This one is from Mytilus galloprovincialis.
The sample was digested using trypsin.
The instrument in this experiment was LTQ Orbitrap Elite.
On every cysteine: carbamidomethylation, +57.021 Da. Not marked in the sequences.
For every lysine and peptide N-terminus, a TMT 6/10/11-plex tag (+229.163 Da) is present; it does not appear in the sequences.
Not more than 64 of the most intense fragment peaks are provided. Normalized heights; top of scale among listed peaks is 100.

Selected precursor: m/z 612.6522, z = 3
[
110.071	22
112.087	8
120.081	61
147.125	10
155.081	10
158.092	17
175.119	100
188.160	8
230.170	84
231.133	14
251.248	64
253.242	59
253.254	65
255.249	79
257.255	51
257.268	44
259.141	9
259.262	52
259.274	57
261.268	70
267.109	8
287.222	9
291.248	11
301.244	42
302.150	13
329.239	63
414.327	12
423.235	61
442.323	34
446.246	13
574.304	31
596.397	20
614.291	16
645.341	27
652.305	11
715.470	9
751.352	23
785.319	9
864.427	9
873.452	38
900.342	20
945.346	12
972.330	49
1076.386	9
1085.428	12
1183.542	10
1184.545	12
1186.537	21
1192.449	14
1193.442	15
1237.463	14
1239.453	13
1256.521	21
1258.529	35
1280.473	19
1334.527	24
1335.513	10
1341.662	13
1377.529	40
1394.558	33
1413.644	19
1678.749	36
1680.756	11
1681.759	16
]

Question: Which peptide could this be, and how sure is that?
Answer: ESQALDVLHEYFR
Confidence: 0.99
Not ruled out: none close

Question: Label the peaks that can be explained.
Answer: 175.119 y1 | 614.291 y4 | 751.352 y5 | 446.246 b2 | 574.304 b3 | 645.341 b4 | 873.452 b6 | 158.092 y1-NH3 | 110.071 imm(H) | 112.087 imm(R-NH3) | 120.081 imm(F) | 230.170 cleaved tag

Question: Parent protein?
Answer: 40S ribosomal protein S12 (MGAL_10B089886, A0A8B6D961), residues 123 to 135.

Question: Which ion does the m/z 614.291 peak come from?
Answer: The m/z 614.291 peak is y4, meaning the last 4 residues (EYFR), charge 1+.

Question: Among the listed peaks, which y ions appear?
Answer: y1, y4 and y5.